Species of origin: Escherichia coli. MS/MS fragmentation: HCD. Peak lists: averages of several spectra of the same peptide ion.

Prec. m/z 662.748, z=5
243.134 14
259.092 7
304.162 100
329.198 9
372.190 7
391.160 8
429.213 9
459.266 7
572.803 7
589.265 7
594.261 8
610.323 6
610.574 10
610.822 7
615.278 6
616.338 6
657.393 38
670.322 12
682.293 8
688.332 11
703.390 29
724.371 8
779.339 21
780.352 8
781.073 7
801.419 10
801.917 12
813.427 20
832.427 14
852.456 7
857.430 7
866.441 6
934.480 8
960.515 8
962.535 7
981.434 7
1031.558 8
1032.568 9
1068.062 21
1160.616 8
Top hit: TVAAMDVLAPGIGEIIGGSQREERLDVLDER
Match confidence: strong, 90%
Modified residues: none
Theoretical neutral mass: 3308.7035 Da
Protein: Asparagine--tRNA ligase (asnS, P0A8M0)
Identified fragments: {"304.16": "y2", "429.21": "int GSQR", "572.80": "y9++", "589.27": "b6", "670.32": "b7-H2O", "688.33": "b7", "724.37": "y19+++", "781.07": "y21+++", "801.42": "b8", "813.43": "y22+++"}